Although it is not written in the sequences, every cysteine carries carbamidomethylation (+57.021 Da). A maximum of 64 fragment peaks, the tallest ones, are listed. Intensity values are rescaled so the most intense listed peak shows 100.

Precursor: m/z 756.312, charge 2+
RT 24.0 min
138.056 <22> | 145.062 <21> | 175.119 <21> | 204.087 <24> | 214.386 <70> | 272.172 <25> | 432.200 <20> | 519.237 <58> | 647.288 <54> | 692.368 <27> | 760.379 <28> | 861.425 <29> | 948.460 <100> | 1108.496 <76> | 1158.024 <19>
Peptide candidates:
1) GSDGSCSTLQSCPR [99%]
Formula: C56H94N20O25S2; Calculated monoisotopic mass: 1510.6140 Da; Share of listed intensity explained: 73%; Bonds covered: 10 of 13; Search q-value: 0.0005; From protein: Dipeptidyl peptidase 1 (DPMN_120443, A0A9D4JS42); Protein positions: 328-341; Residues whose order the peaks leave open: G1-S2, D3-S5
Fragment matches:
| m/z | ion |
|---|---|
| 175.12 | y1 |
| 272.17 | y2 |
| 432.20 | y3 |
| 519.24 | y4 |
| 647.29 | y5 |
| 760.38 | y6 |
| 861.43 | y7 |
| 948.46 | y8 |
| 1108.50 | y9 |
| 145.06 | b2 |

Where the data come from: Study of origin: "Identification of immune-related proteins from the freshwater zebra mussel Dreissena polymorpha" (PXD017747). The sample is from Dreissena polymorpha. The peptides result from digestion with trypsin. For these measurements the instrument was Q Exactive HF.